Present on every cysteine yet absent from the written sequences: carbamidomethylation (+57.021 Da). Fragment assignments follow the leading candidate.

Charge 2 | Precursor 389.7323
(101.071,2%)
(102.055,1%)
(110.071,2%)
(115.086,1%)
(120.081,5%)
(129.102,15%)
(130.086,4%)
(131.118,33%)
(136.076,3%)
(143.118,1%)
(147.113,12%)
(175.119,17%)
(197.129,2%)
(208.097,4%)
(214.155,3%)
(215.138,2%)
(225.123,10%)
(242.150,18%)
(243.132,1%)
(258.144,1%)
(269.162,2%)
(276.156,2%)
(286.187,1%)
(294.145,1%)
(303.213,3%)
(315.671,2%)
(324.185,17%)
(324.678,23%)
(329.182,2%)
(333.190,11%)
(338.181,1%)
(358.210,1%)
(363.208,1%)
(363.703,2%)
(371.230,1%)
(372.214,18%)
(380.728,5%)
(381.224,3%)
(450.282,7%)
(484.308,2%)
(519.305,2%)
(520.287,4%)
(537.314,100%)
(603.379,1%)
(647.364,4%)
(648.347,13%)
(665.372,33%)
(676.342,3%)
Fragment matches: 120.081 immonium F, 129.102 y(1)-H2O+, 130.086 y(1)-NH3+, 147.113 y(1)+, 214.155 a(3)+, 242.150 b(3)+, 269.162 y(4)++, 286.187 y(2)-NH3+, 303.213 y(2)+, 324.185 y(6)-H2O++, 324.678 y(6)-NH3++, 329.182 b(4)+, 333.190 y(6)++, 380.728 prec-H2O++, 450.282 y(3)+, 519.305 y(4)-H2O+, 520.287 y(4)-NH3+, 537.314 y(4)+, 647.364 y(6)-H2O+, 648.347 y(6)-NH3+, 665.372 y(6)+
Peptide candidates:
* IAGSFRK (low, 55%)
* AIGSFRK (very low, 15%)
The peaks leave doubt about the order of one residue pair.

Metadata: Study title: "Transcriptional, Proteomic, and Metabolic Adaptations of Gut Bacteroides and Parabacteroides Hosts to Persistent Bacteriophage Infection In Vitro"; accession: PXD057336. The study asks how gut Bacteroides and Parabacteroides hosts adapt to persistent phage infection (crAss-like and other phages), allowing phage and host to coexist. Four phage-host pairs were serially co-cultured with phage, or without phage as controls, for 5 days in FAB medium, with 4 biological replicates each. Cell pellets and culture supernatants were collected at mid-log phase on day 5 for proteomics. The proteins were cleaved with trypsin. Instrument = Orbitrap Exploris 480; fragmentation = HCD.